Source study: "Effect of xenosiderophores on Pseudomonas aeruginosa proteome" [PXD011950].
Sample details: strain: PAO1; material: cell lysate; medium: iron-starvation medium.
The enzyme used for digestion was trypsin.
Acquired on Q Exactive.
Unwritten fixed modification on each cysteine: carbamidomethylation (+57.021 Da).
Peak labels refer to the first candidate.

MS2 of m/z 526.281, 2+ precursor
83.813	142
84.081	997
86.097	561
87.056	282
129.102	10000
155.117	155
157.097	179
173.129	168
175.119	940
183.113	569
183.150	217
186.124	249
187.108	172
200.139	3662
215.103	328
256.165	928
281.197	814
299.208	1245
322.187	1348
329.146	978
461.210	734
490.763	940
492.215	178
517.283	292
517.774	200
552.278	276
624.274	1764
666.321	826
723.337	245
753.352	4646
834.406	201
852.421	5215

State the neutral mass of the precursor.
Mass (neutral) 1050.547 Da, computed as (m/z − 1.00728) × 2.

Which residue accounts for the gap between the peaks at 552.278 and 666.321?
The two peaks differ by 114.043; this matches asparagine (N), residue mass 114.043.

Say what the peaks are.
175.119 → y1 +R
322.187 → y2 +F
552.278 → y4 +TE
666.321 → y5 +N
753.352 → y6 +S
852.421 → y7 +V
490.763 → y8^2+ +K
200.139 → b2 +AK
299.208 → b3 +V
834.406 → y7-18
183.113 → b2-17
281.197 → b3-18
187.108 → internal VS
84.081 → imm(K-17)
87.056 → imm(N)

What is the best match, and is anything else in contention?
  AKVSNTEFR (99%)

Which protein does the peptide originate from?
Anaerobically-induced outer membrane porin OprE (oprE, G3XDA5), residues 135 to 143.

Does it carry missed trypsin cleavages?
1 missed, following K2.

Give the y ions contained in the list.
y1, y2, y4, y5, y6, y7 and y8.

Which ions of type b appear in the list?
b2 and b3.